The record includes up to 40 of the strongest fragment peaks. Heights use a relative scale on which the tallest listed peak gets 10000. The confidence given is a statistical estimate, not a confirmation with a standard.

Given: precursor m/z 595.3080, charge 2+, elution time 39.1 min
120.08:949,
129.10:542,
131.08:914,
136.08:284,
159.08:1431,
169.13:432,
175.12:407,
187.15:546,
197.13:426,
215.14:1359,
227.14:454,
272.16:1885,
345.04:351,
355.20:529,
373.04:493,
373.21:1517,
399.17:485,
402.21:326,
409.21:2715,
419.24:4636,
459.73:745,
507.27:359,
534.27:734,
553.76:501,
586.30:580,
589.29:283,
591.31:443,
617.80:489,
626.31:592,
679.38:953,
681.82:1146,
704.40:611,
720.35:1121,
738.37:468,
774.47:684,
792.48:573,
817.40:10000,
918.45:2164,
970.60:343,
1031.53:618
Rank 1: SALTPWDPFR [99%]
Chemical formula: C56H80N14O15; Mass error: +7.3 ppm; Intensity explained: 78%; Measured neutral mass: 1188.601 Da; Order not shown by the fragments: S1-A2, P8-F9
Fragment assignments: 120.08 -> Imm-F, 131.08 -> a2, 159.08 -> b2, 175.12 -> y1, 187.15 -> internal LT-CO, 197.13 -> internal LT-H2O, 215.14 -> internal LT, 272.16 -> b3, 355.20 -> b4-H2O, 373.21 -> b4, 399.17 -> internal PWD, 402.21 -> y3-NH3, 409.21 -> y6++, 419.24 -> y3, 459.73 -> y7++, 507.27 -> y8-H2O++, 534.27 -> y4, 586.30 -> parent-H2O++, 720.35 -> y5, 817.40 -> y6, 918.45 -> y7, 1031.53 -> y8

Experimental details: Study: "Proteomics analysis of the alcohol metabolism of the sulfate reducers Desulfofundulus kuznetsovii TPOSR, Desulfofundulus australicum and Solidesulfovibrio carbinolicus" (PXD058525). Sample conditions: material: cells; genotype: wild type; treatment: electron donor: methanol; dose: 20 mM; medium: sulfate basal medium with cobalt and vitamin B12; time: mid-exponential phase. The enzyme used for digestion was trypsin. Tandem mass spectra were obtained on Orbitrap Exploris 480 by means of HCD fragmentation.